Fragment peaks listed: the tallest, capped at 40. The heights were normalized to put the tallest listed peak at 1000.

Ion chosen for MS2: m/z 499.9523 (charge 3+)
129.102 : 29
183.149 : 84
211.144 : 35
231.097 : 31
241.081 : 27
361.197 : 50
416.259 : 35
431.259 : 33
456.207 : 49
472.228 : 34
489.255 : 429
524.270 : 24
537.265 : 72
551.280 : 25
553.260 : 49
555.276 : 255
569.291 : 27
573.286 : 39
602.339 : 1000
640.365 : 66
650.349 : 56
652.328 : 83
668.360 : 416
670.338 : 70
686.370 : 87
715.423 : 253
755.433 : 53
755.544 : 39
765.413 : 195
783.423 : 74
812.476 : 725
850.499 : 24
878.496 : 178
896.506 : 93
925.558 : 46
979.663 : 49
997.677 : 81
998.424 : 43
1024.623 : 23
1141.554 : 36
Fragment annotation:
361.197,y2+ +RW
489.255,y3+ +Q
602.339,y4+ +I
715.423,y5+ +I
812.476,y6+ +P
925.558,y7+ +L
1024.623,y8+ +V
573.286,b5+
686.370,b6+ +L
783.423,b7+ +P
896.506,b8+ +I
472.228,y3-NH3+
241.081,b2-H2O+
456.207,b4-H2O+
555.276,b5-H2O+
668.360,b6-H2O+
765.413,b7-H2O+
878.496,b8-H2O+
231.097,a2+
183.149,internal-LP-CO
211.144,internal-LP
Sequence: EESKVLPIIQRW [0.99]
Modifications: none | Calculated monoisotopic mass: 1496.8351 Da | Mass error: -0.0 ppm | Share of listed intensity explained: 82% | Taxon: Homo sapiens | Observed mass: 1496.835 Da | Order not fixed by the main ion series: E1-K4, R11-W12

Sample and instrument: Origin (species): Homo sapiens. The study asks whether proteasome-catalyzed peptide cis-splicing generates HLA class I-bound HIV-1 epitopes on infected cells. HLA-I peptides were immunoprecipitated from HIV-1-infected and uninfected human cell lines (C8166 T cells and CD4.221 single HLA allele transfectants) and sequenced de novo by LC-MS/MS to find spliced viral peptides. Experimental condition: strain: C8166; material: T cell line cells; treatment: HIV-1 IIIB infection; extract: HLA class I-bound peptides (W6/32 immunoprecipitation). Digestion protocol: none (no protease). What were the spectra measured on? Orbitrap Fusion Lumos.